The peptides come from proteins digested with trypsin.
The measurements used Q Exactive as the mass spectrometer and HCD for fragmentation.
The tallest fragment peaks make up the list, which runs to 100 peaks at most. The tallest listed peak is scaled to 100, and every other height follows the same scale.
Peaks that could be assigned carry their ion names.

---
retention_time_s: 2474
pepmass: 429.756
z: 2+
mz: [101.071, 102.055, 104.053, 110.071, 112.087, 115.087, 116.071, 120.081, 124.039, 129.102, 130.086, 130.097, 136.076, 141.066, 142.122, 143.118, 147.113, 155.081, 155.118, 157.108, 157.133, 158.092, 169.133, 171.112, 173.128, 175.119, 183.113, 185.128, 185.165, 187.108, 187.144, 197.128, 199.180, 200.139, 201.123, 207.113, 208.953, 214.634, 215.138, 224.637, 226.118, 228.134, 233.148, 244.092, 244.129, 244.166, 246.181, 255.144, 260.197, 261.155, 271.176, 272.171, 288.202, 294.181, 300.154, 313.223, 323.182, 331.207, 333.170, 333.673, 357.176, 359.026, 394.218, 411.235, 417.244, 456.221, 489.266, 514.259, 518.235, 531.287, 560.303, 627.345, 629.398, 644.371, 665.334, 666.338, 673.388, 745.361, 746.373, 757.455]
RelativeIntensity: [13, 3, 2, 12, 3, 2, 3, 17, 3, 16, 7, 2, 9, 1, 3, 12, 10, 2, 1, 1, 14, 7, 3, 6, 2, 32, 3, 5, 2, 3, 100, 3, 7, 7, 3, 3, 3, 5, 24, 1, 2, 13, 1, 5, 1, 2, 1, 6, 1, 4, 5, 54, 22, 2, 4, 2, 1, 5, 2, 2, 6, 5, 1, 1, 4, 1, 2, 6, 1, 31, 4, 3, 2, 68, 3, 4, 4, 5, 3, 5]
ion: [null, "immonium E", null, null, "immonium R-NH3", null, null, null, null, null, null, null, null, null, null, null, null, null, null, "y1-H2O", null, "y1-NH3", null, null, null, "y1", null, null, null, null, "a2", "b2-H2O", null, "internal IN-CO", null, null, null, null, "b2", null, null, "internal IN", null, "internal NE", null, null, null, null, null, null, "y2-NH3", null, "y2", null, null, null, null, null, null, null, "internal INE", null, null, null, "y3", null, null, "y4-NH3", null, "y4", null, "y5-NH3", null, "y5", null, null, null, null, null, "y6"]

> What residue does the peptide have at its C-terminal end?
Residue: arginine (R).

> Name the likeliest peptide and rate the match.
TLINEIR
Confidence in the match: 0.98

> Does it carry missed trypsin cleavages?
Zero.